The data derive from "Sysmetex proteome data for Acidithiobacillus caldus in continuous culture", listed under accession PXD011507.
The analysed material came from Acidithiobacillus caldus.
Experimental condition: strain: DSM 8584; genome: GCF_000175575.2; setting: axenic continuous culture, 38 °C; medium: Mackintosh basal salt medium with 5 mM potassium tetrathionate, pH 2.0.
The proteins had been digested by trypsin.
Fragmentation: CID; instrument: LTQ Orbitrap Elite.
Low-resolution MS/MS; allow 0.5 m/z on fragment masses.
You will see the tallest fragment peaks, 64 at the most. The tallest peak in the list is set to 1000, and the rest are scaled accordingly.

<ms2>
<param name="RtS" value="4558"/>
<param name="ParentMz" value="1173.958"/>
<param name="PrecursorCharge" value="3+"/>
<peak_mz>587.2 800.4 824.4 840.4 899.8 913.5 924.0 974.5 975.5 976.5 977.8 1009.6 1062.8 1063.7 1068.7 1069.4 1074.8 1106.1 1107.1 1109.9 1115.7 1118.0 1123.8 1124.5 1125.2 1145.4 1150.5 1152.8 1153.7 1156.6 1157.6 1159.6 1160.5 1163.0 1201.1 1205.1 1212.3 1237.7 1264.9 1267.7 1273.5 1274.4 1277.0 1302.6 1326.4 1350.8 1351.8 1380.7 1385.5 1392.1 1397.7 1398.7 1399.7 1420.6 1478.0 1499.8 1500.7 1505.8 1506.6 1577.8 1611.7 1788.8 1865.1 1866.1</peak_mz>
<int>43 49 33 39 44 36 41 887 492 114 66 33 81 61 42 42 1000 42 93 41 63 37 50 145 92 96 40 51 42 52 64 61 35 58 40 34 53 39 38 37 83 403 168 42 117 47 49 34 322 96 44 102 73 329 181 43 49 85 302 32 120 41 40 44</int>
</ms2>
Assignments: 974.5 is y10, 1302.6 is y13, 899.8 is y18^2, 977.8 is y19^2, 1062.8 is y21^2, 1106.1 is y22^2, 1212.3 is y24^2, 1277.0 is y25^2, 1326.4 is y26^2, 1392.1 is y27^2, 1420.6 is y28^2, 1505.8 is y30^2, 1109.9 is b22^2, 1273.5 is b25^2, 975.5 is y10 13C
First choice: LGEPLGNGMVQ(deam)VLSGLRPGEIVVNDPPAGIGSGYR
Posterior probability: 35%
Alternative assignments: none